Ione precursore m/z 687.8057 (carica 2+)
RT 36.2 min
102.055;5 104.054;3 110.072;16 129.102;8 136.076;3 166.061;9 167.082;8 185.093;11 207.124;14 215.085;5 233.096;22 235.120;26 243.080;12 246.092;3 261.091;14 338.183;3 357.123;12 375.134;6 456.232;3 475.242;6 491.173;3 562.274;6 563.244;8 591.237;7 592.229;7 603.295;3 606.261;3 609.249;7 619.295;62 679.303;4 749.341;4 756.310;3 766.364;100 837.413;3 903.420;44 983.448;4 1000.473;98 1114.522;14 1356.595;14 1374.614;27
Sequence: EMNPHFGSHRY
Probability: 99%
Could also be: none
Monoisotopic mass: 1373.5935 Da
Mass error: +2.4 ppm
Backbone bonds with an ion: 8 of 10
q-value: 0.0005
Protein: ATP-dependent RNA helicase A (DHX9, Q08211)
Position in protein: 671-681
Species: Homo sapiens
Observed mass: 1373.597 Da
Residues whose order the peaks leave open: E1-M2, R10-Y11
Marked peaks: 102.055 a1, 104.054 Imm-M, 110.072 Imm-H, 136.076 Imm-Y, 207.124 internal PH-CO, 233.096 a2, 235.120 internal PH, 243.080 b2-H2O, 246.092 internal MN, 261.091 b2, 338.183 y2, 357.123 b3-H2O, 375.134 b3, 475.242 y3, 562.274 y4, 591.237 b5-H2O, 609.249 b5, 619.295 y5, 749.341 y6-NH3, 756.310 b6, 766.364 y6, 903.420 y7, 983.448 y8-NH3, 1000.473 y8, 1114.522 y9

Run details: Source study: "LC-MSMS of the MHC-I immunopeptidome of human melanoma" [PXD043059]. The origin of the sample is Homo sapiens. The sample: extract: MHC class I immunoprecipitated peptides. Take into account that no protease digestion was applied to these peptides. Instrument | orbitrap.